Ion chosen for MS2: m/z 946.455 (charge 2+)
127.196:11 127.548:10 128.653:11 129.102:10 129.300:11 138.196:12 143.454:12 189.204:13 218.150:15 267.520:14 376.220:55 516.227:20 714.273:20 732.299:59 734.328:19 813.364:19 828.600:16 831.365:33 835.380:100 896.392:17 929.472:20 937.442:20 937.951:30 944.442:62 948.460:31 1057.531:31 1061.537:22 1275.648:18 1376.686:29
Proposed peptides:
* FGSSHTDVIITENDGTAK | 0.99
PTMs: none; Calculated monoisotopic mass: 1890.8959 Da; Share of listed intensity explained: 80%; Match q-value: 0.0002; Source protein: Delta-1-pyrroline-5-carboxylate synthase-like (LOC113505779, A0A7E5WU82); Observed mass: 1890.895 Da
Peak identities:
| m/z | ion |
|---|---|
| 129.102 | y(1)-H2O+ |
| 218.150 | y(2)+ |
| 376.220 | y(4)+ |
| 516.227 | b(5)+ |
| 714.273 | b(7)-H2O+ |
| 732.299 | b(7)+ |
| 734.328 | y(7)+ |
| 813.364 | b(8)-H2O+ |
| 831.365 | b(8)+ |
| 835.380 | y(8)+ |
| 937.442 | precursor-H2O++ |
| 937.951 | precursor-NH3++ |
| 944.442 | b(9)+ |
| 948.460 | y(9)+ |
| 1057.531 | b(10)+ |
| 1061.537 | y(10)+ |
| 1275.648 | y(12)+ |
| 1376.686 | y(13)+ |

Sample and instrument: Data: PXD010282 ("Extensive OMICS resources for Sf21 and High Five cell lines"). Organisms in this study: Spodoptera frugiperda and Trichoplusia ni. Conditions of this sample: strain: High Five; material: cells; extract: tryptic peptides, high pH reversed-phase prefractionated; method: MaxQuant Andromeda peak list, HCD FTMS. Proteins were proteolysed with trypsin. Note that fragments of known charge are reported as if singly charged.